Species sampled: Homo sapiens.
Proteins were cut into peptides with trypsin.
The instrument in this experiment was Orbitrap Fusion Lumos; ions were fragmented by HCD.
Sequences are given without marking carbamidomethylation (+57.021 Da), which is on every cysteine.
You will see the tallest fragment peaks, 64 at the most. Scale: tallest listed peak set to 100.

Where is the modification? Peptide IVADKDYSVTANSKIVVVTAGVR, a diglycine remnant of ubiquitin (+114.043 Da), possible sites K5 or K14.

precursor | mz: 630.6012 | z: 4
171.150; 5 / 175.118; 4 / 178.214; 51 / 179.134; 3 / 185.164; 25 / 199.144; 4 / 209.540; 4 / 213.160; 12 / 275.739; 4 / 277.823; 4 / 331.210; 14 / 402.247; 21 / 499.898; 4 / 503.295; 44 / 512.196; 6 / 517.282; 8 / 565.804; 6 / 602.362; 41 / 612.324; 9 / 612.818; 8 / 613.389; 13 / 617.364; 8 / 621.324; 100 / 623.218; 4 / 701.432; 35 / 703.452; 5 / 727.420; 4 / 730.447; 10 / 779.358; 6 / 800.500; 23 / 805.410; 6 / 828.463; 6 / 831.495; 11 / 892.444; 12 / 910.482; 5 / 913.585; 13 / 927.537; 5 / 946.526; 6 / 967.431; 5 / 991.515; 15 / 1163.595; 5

IVADKDYSVTANSK(gg)IVVVTAGVR, with K14 as the site. Supporting ion data: b7 at 805.410, b8 at 892.444 and b9 at 991.515. Fit: K14, not K5.

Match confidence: very high
Peak labels: 503.295 = y5, 602.362 = y6, 701.432 = y7, 185.164 = a2, 800.500 = y8, 402.247 = y4, 991.515 = b9, 331.210 = y3, 913.585 = y9, 892.444 = b8, 213.160 = b2, 805.410 = b7, 1163.595 = b11, 171.150 = int. VV-28, 199.144 = int. VV, 175.118 = y1